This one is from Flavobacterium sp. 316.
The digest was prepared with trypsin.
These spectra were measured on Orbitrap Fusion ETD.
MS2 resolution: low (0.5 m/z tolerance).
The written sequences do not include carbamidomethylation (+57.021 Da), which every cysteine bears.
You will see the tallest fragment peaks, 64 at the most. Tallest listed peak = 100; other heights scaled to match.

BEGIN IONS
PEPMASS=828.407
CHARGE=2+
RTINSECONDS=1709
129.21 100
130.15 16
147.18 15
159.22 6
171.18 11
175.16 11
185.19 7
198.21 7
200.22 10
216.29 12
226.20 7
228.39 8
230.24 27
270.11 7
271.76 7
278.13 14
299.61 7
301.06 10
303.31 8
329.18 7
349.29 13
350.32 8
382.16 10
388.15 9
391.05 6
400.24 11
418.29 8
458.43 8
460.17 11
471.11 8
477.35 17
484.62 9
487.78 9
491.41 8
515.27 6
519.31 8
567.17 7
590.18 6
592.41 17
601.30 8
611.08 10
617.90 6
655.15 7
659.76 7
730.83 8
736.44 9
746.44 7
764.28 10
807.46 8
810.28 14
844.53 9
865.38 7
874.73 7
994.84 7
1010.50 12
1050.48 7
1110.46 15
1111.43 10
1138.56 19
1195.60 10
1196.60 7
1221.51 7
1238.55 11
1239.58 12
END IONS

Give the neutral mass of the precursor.
1654.799 Da, found by subtracting 1.00728 from the m/z and multiplying the difference by 2.

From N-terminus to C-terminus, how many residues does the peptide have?
It has 15 residues.

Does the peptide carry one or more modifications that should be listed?
No modification to report.

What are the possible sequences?
  KSTTKTSWGTNDAMK (probable)
  STTKTSWGTNDAMKK (outside chance)
More than one sequence is compatible with the scan.

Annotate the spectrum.
y(1)-H2O: 129.21
y(10): 1110.46
y(1): 147.18
y(2): 278.13
y(3): 349.29
b(2): 216.29
y(11): 1238.55
b(4)-H2O: 400.24
y(10) iso1: 1111.43
y(14)²⁺: 764.28
y(7): 736.44
b(4): 418.29
b(2)-H2O: 198.21
y(11)-NH3: 1221.51
W immonium: 159.22

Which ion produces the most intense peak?
m/z: 129.21 | Ion: y(1)-H2O | Description: the last residue (K), charge 1+ after loss of water

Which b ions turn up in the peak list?
b2 and b4.

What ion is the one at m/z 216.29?
The peak at m/z 216.29 is the ion b(2), which here means the first 2 residues (KS), charge 1+.

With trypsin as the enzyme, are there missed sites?
2 (after K1 and K5).